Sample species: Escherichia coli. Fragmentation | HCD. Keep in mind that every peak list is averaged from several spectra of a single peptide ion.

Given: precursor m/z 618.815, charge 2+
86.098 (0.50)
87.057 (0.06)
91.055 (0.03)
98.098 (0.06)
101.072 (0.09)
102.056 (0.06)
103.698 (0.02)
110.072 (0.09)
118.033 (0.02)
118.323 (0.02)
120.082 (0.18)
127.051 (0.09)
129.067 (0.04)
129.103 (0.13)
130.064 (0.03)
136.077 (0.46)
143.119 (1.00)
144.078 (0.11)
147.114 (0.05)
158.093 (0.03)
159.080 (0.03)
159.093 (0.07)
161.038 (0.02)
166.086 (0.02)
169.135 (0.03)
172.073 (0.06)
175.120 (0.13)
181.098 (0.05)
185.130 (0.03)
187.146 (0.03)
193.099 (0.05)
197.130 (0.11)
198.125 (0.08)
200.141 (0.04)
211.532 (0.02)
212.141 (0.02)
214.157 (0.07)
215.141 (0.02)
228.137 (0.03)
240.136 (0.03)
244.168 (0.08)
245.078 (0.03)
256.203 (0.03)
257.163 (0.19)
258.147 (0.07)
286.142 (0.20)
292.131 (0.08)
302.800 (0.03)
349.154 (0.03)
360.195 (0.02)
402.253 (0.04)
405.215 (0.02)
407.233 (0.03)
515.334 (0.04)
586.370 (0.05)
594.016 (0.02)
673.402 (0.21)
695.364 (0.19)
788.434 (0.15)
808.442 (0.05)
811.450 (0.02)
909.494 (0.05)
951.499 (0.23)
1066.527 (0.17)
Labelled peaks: 86.098 immonium L/I | 87.057 immonium N | 136.077 immonium Y | 143.119 a1 | 158.093 y1-NH3 | 159.080 internal-SA | 175.120 y1 | 185.130 internal-AL | 200.141 internal-LN-CO | 228.137 internal-LN | 258.147 a2 | 286.142 b2 | 402.253 y3 | 515.334 y4 | 586.370 y5 | 673.402 y6 | 788.434 y7 | 951.499 y8 | 1066.527 y9
Best hit: [+57.0215]-LDYDSALNIR
Probability correct: 0.98
Intensity explained: 57% | From protein: Putative oxidoreductase YgfK (ygfK, Q46811) | Residues: 514-523